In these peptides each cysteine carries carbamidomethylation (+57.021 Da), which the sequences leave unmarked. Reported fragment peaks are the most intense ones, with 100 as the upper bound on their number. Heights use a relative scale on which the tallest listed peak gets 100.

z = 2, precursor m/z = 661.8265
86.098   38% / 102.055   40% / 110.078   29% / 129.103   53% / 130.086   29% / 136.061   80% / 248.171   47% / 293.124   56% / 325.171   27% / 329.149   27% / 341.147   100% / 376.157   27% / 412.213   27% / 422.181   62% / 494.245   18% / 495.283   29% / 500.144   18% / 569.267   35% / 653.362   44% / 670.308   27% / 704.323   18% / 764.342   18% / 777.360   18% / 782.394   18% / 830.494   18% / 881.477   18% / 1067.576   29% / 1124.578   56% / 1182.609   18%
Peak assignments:
653.362 → y5
782.394 → y6
881.477 → y7
670.308 → b7
129.103 → y1-H2O
130.086 → y1-NH3
86.098 → L/I immonium
102.055 → E immonium
Candidate sequences:
  TPGGEVEYEITK (90%)
Calculated mass: 1321.6402 Da | Share of listed intensity explained: 26% | Cleavages seen: 3 of 11 | From protein: Transcription elongation factor GreA (greA_1, A0A377U5E3) | Residues: 50-61 | Species: Klebsiella pneumoniae | Order not fixed by the main ion series: T1-E5, Y8-K12

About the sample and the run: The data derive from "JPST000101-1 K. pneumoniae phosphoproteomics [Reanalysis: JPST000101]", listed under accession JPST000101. The sample comes from Klebsiella pneumoniae. Digestion enzyme: trypsin. Which instrument? TripleTOF 5600.